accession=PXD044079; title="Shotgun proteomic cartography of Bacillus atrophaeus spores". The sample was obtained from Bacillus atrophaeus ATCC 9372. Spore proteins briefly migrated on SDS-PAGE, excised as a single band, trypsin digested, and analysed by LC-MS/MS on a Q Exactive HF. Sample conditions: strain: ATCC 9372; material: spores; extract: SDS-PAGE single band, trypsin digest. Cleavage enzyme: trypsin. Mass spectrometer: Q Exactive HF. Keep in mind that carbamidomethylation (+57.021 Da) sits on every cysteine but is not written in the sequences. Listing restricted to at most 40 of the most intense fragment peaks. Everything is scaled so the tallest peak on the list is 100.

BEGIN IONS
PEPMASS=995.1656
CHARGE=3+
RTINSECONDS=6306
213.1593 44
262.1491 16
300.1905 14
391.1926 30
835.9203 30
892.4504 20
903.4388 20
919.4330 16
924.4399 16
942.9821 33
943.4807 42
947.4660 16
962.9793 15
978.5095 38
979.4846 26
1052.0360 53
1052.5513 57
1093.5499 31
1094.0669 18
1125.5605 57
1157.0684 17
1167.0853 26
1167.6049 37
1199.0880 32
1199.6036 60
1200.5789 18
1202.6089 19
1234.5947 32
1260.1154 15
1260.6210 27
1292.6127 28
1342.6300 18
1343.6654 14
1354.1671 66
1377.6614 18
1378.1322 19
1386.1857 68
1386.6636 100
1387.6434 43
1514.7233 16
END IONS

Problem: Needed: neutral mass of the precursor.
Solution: 2982.475 Da = 3 × (m/z − 1.00728).

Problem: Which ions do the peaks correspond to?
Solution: y2 262.15, y3 391.19, y8 947.47, y13 1514.72, y14^2+ 835.92, y15^2+ 892.45, y16^2+ 942.98, y17^2+ 978.51, y18^2+ 1052.04, y19^2+ 1125.56, y20^2+ 1199.09, y21^2+ 1234.59, y23^2+ 1342.63, y24^2+ 1386.19, y24^3+ 924.44, b2 213.16, b3 300.19, b11 1200.58, y19-64^2+ 1093.55, y21-64^2+ 1202.61, y24-64^2+ 1354.17, y24-17^2+ 1377.66, b21-17^2+ 1167.09, y16^2+ isotope 943.48

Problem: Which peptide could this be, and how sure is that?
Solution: VISTDAFM(+15.99)FATIRPNNIEALEKDESR
Match probability: 0.99
Could also be: none found